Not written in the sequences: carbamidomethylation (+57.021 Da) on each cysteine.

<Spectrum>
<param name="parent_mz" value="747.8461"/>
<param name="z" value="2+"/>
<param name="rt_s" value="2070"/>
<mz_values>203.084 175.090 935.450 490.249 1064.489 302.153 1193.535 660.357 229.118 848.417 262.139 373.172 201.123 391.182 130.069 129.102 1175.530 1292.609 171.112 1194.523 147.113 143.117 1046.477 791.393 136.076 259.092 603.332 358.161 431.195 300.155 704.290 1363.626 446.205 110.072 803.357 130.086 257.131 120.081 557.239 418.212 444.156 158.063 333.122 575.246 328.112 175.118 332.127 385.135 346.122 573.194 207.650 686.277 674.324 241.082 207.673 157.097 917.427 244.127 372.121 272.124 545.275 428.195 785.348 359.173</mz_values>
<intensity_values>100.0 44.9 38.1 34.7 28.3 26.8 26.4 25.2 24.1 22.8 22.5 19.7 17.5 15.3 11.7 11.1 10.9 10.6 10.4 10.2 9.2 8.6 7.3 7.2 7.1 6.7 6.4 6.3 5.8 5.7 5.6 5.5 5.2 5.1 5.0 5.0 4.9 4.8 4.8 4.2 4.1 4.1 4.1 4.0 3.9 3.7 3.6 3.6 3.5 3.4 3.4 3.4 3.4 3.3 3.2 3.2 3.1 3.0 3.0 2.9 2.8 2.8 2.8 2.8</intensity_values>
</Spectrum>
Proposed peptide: MAVEESGMGIVEDK - 99%
Modified residues: none; Calculated monoisotopic mass: 1493.6742 Da; Explained intensity: 83%; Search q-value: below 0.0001; Residues whose order the peaks leave open: none
Identified fragments:
b2: 203.084
a2: 175.090
y9: 935.450
y4: 490.249
y10: 1064.489
b3: 302.153
y11: 1193.535
y6: 660.357
internal VE: 229.118
y8: 848.417
y2: 262.139
y3-H2O: 373.172
internal VE-CO: 201.123
y3: 391.182
y1-H2O: 129.102
y11-H2O: 1175.530
y12: 1292.609
internal AV: 171.112
y1: 147.113
internal AV-CO: 143.117
y10-H2O: 1046.477
y7: 791.393
internal EE: 259.092
y5: 603.332
internal VEE: 358.161
b4: 431.195
internal AVE: 300.155
b7: 704.290
y13: 1363.626
y1-NH3: 130.086
internal SGMG: 333.122
internal EES-H2O: 328.112
internal EES: 346.122
b7-H2O: 686.277
internal EE-H2O: 241.082
y2-H2O: 244.127
internal GMGI: 359.173

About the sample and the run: Cleaved with trypsin. Setup: Q Exactive, HCD.